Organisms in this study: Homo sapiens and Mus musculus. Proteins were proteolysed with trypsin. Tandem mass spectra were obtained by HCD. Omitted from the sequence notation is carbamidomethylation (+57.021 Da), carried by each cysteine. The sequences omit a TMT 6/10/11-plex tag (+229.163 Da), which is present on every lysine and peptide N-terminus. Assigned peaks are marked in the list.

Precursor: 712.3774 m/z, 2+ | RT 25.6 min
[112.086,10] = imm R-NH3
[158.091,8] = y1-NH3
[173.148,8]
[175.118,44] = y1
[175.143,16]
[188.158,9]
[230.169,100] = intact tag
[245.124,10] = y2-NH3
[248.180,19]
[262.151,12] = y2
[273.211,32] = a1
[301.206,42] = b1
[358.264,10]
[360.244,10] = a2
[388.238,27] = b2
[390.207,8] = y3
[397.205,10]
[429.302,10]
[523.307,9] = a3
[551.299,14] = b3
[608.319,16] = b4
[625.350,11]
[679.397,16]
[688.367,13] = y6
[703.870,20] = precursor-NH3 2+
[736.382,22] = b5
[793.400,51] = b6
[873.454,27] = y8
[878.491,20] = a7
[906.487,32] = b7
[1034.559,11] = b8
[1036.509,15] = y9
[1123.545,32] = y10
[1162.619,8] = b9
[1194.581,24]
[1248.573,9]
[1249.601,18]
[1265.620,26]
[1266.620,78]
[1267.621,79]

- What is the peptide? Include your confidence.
  ASYGQGLQQSR (almost certain, 99%)

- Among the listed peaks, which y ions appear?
  y1, y2, y3, y6, y8, y9 and y10.

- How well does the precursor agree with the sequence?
  The error is -1.1 ppm relative to the theoretical m/z of 712.3782.